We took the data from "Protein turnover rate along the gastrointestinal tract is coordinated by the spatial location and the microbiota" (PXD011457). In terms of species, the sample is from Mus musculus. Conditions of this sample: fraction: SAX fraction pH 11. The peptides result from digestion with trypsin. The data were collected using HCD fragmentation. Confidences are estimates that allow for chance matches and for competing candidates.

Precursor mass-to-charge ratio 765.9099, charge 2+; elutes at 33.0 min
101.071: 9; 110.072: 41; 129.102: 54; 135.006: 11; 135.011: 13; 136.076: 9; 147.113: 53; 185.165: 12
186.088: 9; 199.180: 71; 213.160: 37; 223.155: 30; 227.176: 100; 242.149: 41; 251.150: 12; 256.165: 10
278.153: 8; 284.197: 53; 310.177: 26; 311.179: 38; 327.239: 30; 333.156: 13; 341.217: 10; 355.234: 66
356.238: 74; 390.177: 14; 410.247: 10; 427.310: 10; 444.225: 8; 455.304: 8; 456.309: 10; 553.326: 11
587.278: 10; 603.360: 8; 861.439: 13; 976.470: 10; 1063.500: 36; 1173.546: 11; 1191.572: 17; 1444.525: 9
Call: ILIQSDEETQRAK (prob. 99%)
PTMs: none
Precursor mass error: +0.2 ppm
Source protein: Uracil phosphoribosyltransferase homolog (Uprt, B1AVZ0)
Position in protein: 208-220
Precursor neutral mass: 1529.805 Da
Order not shown by the fragments: T9-A12
Fragment annotation: 227.18 b2, 356.24 y3-H2O, 199.18 a2, 355.23 int. LIQ, 129.10 y1-H2O, 147.11 y1, 1063.50 y9, 1191.57 y10, 861.44 y7, 1173.55 y10-H2O, 587.28 y10-H2O++, 976.47 y8, 101.07 imm Q, 603.36 y5